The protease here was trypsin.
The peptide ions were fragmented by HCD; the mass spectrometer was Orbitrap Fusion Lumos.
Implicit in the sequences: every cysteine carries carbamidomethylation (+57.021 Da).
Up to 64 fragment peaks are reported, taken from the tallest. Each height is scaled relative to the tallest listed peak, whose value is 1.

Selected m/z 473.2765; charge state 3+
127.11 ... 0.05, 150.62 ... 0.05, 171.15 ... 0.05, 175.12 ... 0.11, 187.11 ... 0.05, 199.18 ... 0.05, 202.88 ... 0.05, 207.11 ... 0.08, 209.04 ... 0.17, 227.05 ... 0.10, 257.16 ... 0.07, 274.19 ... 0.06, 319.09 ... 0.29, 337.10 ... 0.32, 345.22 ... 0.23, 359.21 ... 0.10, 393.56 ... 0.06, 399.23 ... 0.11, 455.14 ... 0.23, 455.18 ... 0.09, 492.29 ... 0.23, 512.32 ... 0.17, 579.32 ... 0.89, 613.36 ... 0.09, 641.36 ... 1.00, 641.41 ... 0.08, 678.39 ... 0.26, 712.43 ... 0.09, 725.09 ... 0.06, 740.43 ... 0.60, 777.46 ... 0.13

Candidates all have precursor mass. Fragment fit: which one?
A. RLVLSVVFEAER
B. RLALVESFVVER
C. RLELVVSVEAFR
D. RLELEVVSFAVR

D; RLELEVVSFAVR.

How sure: very high, 99%
Ion assignments:
y(1): 175.12
y(2): 274.19
y(3): 345.22
y(4): 492.29
y(5): 579.32
y(6): 678.39
y(7): 777.46
b(3): 399.23
b(4): 512.32
b(5): 641.36
b(6): 740.43
y(2)-NH3: 257.16
a(5): 613.36
a(6): 712.43
internal VS: 187.11